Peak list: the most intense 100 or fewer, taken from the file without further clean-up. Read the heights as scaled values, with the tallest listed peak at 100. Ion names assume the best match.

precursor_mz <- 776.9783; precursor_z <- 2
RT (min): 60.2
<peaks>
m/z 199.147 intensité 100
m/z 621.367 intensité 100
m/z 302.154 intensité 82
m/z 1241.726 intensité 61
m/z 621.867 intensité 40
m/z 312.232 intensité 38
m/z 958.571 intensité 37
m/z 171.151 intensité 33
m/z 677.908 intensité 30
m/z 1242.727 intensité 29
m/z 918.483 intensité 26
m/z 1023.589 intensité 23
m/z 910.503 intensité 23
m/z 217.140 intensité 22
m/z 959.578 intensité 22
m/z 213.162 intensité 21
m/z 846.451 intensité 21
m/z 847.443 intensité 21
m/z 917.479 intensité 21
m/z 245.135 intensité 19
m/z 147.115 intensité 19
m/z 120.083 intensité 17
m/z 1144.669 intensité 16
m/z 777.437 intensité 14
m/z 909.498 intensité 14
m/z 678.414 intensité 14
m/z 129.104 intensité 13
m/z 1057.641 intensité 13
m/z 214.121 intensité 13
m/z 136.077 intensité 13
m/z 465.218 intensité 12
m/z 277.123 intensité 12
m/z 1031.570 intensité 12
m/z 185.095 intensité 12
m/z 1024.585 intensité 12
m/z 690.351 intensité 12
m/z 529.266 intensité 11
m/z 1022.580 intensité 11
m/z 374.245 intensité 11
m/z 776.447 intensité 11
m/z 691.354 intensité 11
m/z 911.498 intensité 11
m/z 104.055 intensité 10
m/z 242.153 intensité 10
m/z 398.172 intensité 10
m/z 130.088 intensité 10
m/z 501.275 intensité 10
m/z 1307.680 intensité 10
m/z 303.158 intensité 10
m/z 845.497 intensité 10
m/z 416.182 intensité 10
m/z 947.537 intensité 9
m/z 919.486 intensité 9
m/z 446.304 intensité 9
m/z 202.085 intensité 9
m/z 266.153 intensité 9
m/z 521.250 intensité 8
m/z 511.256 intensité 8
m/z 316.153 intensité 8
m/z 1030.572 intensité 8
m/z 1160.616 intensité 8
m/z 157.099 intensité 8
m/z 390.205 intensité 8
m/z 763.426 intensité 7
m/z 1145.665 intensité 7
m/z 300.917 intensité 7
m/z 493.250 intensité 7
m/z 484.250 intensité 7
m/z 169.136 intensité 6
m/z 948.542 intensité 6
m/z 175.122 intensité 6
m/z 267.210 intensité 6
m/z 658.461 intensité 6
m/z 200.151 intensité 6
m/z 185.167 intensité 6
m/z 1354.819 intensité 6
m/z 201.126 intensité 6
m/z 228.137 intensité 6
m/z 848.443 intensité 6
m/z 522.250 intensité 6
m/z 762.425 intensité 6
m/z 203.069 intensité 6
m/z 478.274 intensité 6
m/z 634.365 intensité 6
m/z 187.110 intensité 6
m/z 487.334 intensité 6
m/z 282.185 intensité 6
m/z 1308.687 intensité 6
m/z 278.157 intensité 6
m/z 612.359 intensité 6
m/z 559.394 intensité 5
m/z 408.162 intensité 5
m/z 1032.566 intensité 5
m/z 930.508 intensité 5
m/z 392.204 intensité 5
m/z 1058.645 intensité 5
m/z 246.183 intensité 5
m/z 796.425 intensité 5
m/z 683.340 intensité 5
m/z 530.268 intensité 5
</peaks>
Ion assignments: 147.115 y1, 246.183 y2, 446.304 y4, 559.394 y5, 658.461 y6, 958.571 y9, 1057.641 y10, 1144.669 y11, 1241.726 y12, 621.367 y12++, 1354.819 y13, 677.908 y13++, 199.147 b2, 312.232 b3, 129.104 y1-H2O, 130.088 y1-NH3, 612.359 y12-H2O++, 171.151 a2, 200.151 b2 isotope, 621.867 y12++ isotope, 678.414 y13++ isotope, 959.578 y9 isotope, 1058.645 y10 isotope, 1145.665 y11 isotope, 1242.727 y12 isotope
Proposed peptide: VVLPSVGNEVISLVK 0.99
PTMs: none
Chemical formula: C71H125N17O21
Monoisotopic mass: 1551.9236 Da
Error: +11.9 ppm
Share of listed intensity explained: 43%
Cleavages seen: 10 of 14
Protein: Amino acid ABC transporter permease (RAK27_16350, A0AAW9K6I0)
Protein's organism: Carnobacterium maltaromaticum
Observed mass: 1551.942 Da
Order not fixed by the main ion series: G7-E9, S12-L13
Looks chimeric with: GGVSDIIFQM[Oxidation]IGGLK (2+), giving 214.121 b3, 374.245 y4, 416.182 b5, 487.334 y5, 529.266 b6, 634.365 y6, 762.425 y7, 909.498 y8, 917.479 b9, 1022.580 y9

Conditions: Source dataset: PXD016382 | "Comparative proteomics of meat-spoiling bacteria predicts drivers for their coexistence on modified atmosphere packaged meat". Enzymatic digestion was performed using trypsin. MS instrument: Q Exactive HF-X | fragmentation: HCD.